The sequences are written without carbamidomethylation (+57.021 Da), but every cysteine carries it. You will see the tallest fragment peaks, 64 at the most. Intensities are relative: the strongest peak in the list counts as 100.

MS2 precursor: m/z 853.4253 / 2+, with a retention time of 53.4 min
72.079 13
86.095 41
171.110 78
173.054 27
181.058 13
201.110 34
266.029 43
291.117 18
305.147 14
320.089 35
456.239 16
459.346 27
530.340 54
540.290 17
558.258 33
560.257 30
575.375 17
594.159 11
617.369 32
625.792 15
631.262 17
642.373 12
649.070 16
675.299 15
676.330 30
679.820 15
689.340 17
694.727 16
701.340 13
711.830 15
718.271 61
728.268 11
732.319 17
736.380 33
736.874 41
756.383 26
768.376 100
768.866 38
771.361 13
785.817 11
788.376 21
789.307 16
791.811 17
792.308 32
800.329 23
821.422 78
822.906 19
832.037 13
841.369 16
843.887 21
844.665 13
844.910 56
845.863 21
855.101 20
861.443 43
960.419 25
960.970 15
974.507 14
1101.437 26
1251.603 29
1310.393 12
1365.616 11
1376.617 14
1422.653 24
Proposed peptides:
1. AVLGDM(+15.99)ELDDTLNKR, very high, 98%
Mods: oxidation on M6
Formula: C70H120N20O27S
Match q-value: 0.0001
Species: Haloferax mediterranei
Stretches of unproven order: A1-V2, M6-E7, D10-T11, L12-R15
Peak assignments:
768.376	y_13^2+
821.422	p-CH4SO^2+
171.110	b_2
844.910	p-NH3^2+
530.340	y_4
861.443	y_7
86.095	imm L/I
320.089	int GDM(+15.99)
960.419	b_9
1422.653	y_12
732.319	b_7
456.239	b_5
711.830	y_12^2+
625.792	y_10^2+
974.507	y_8
72.079	imm V
1365.616	y_11

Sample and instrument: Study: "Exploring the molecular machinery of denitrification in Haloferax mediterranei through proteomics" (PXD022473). The sample comes from Haloferax mediterranei ATCC 33500. Sample details: strain: R-4 (ATCC 33500); material: membrane fraction (detergent micelles); genotype: wild type; treatment: anaerobic with 50 mM nitrate (denitrifying); time: 6 days anaerobic incubation; medium: 20% salt water with 0.5% yeast extract; extract: Triton X-100 solubilised membrane proteins; method: reversed-phase peptide LC, positive ESI QTOF, Auto MS/MS. Proteolysis: trypsin. MS2 fragmentation method: CID.